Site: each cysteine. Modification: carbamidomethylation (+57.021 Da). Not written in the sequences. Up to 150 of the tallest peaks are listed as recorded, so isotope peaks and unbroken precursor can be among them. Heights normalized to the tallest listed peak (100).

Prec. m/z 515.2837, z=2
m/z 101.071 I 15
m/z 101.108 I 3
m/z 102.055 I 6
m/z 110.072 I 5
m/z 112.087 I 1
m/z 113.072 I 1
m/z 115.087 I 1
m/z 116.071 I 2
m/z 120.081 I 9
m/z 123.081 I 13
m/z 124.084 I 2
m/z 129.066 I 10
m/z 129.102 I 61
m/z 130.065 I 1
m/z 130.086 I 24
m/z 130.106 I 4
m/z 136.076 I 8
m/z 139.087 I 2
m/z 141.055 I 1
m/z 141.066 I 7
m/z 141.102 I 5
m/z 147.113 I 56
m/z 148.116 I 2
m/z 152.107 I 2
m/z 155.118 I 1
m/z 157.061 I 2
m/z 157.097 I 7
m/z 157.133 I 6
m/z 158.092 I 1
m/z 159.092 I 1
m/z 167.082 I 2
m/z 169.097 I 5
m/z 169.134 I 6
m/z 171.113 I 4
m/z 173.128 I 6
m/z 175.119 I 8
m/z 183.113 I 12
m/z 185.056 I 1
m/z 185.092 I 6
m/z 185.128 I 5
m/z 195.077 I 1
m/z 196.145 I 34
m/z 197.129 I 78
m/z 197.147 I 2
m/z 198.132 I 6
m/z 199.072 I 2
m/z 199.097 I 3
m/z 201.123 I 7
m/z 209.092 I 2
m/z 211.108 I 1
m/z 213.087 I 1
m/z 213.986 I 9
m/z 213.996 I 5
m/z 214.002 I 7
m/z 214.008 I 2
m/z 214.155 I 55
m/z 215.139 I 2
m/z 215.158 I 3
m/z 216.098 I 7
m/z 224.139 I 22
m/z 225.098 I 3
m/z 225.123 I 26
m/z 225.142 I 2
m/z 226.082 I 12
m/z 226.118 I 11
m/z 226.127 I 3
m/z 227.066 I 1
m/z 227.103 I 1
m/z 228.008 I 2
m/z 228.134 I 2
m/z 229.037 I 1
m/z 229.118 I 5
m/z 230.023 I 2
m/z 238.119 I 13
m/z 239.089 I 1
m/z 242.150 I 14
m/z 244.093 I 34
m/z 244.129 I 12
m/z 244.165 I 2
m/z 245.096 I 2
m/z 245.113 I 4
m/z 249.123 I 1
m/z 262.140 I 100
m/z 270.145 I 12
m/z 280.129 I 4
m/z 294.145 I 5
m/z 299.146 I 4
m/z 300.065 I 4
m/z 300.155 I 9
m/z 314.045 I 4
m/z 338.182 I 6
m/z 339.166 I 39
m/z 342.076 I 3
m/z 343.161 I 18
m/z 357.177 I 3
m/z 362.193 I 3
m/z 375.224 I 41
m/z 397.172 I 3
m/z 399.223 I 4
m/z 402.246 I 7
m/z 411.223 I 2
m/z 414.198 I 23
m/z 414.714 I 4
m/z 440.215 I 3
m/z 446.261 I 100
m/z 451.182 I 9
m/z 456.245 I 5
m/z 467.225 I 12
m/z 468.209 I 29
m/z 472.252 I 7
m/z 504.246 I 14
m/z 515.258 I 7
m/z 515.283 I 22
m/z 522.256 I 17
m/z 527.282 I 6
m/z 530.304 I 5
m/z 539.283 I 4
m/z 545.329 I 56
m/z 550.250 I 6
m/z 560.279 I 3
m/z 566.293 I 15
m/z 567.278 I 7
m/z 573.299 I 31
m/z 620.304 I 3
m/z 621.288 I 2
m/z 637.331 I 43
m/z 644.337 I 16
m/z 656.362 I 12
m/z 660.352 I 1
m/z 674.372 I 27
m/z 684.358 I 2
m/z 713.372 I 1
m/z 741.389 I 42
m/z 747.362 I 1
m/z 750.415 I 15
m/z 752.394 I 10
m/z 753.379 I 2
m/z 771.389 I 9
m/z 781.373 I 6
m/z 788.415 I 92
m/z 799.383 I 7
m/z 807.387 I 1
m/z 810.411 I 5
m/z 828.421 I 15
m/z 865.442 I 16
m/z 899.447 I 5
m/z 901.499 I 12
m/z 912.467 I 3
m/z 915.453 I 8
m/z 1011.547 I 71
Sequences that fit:
* QLNEVAIDK	99%
Formula: C44H76N12O16
Calculated monoisotopic mass: 1028.5502 Da
Precursor mass error: +2.5 ppm
Intensity explained: 61%
Cleavages seen: 8 of 8
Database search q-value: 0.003
Neutral mass: 1028.553 Da
Order taken from the database: none
Assigned peaks:
  262.140 y2
  446.261 y4
  788.415 y7
  129.102 y1-H2O
  545.329 y5
  147.113 y1
  214.155 a2
  637.331 b6-H2O
  375.224 y3
  339.166 b3-NH3
  244.093 internal NE
  468.209 b4-NH3
  674.372 y6
  225.123 b2-NH3
  130.086 y1-NH3
  414.198 internal NEVA
  515.283 precursor 2+
  224.139 b2-H2O
  343.161 internal NEV
  865.442 b8-H2O
  101.071 a1
  566.293 b5-H2O
  750.415 b7-H2O
  242.150 b2
  901.499 y8
  244.129 y2-H2O
  467.225 b4-H2O
  226.082 internal NE-H2O
  656.362 y6-H2O
  300.155 internal EVA
  771.389 y7-NH3
  567.278 b5-NH3
  201.123 internal EV-CO
  216.098 internal NE-CO
  157.133 internal AI-CO
  338.182 b3-H2O
  102.055 Imm-E
  185.128 internal AI
  229.118 internal EV
  456.245 internal LNEV
  130.106 y1-H2O 13C
  245.113 y2-NH3
  171.113 internal VA
  399.223 internal VAID
  215.158 a2 13C
  101.108 Imm-K
  357.177 internal LNE
  228.134 internal LN
  245.096 internal NE 13C
  148.116 y1 13C
  225.142 b2-H2O 13C
  211.108 internal EV-H2O

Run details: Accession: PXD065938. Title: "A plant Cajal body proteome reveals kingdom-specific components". organism=Nicotiana benthamiana. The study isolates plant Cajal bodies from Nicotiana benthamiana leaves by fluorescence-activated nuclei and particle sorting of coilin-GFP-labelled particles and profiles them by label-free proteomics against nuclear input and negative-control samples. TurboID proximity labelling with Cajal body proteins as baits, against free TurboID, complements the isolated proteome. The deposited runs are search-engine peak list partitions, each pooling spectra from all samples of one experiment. Recorded for this sample: material: leaf; extract: streptavidin-enriched biotinylated proteins; treatment: biotin labelling; method: Q Exactive HF, top7; pooled peak list. The digestion used trypsin. Processing: isotope clusters collapsed and converted to charge 1; other peaks left as measured.